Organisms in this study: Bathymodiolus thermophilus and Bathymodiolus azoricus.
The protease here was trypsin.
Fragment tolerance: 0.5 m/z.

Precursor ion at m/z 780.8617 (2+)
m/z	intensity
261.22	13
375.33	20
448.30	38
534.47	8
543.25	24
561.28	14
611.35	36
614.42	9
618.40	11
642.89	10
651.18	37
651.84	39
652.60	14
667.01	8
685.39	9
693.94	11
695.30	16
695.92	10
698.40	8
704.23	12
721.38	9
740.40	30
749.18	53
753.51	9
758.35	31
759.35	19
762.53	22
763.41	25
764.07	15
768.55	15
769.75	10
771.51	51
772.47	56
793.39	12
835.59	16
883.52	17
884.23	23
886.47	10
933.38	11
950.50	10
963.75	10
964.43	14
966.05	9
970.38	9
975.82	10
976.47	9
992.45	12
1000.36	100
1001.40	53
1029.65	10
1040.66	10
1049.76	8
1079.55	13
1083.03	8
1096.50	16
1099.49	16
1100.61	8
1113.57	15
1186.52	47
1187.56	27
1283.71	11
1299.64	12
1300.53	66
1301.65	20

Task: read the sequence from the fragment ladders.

The uncharged mass of the precursor at m/z 780.8617 (2+) is 1559.709 Da.

For the y series, read from the C-terminus and start from water plus a proton (19.018):
y? 448.30: +429.28 = a gap, left open
y? 611.35: +163.05 = Y
y? 758.35: +147.00 = F
y? 886.47: +128.12 = K/Q
y? 1000.36: +113.89 = N
y? 1099.49: +99.13 = V
y? 1186.52: +87.03 = S
y? 1300.53: +114.01 = N
Delta (MH+ - last y): 260.19 = possibly E + M, or F + L/I, or L/I + M(+15.99), or P + Y (order not shown)

b ladder, read from the N-terminal end, beginning with a proton (1.007):
b2 261.22: +260.21 = possibly E + M, or F + L/I, or L/I + M(+15.99), or P + Y (order not shown)
b3 375.33: +114.11 = N
b? 561.28: +185.95 = possibly W, or A + D, or E + G, or S + V (order not shown)
b? 950.50: +389.22 = a gap, left open
b? 1113.57: +163.07 = Y
b? 1299.64: +186.07 = W
Last b -> MH+ - H2O (whole peptide): 243.07 = possibly D + K/Q, or E + N, or G + W, or R + S (order not shown)

The steps fix <gap 260.21>NSVN(K/Q)FYW<gap 243.07>, where a mass stands for residues that they leave open.

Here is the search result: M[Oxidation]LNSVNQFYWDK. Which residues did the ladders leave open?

Gap 260.21 -> M[Oxidation]L (260.119)
Gap 243.07 -> DK (243.122)
Whole peptide: calculated 1559.708 Da, measured 1559.709.

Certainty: 99%
Labelled peaks: 261.22: b2; 375.33: b3; 448.30: y3; 543.25: b5-H2O; 561.28: b5; 611.35: y4; 651.18: y10²⁺; 758.35: y5; 759.35: y5 iso1; 771.51: prec-H2O²⁺; 886.47: y6; 933.38: b8-NH3; 950.50: b8; 1000.36: y7; 1001.40: y7 iso1; 1096.50: b9-NH3; 1099.49: y8; 1100.61: y8 iso1; 1113.57: b9; 1186.52: y9; 1187.56: y9 iso1; 1299.64: b10; 1300.53: y10; 1301.65: y10 iso1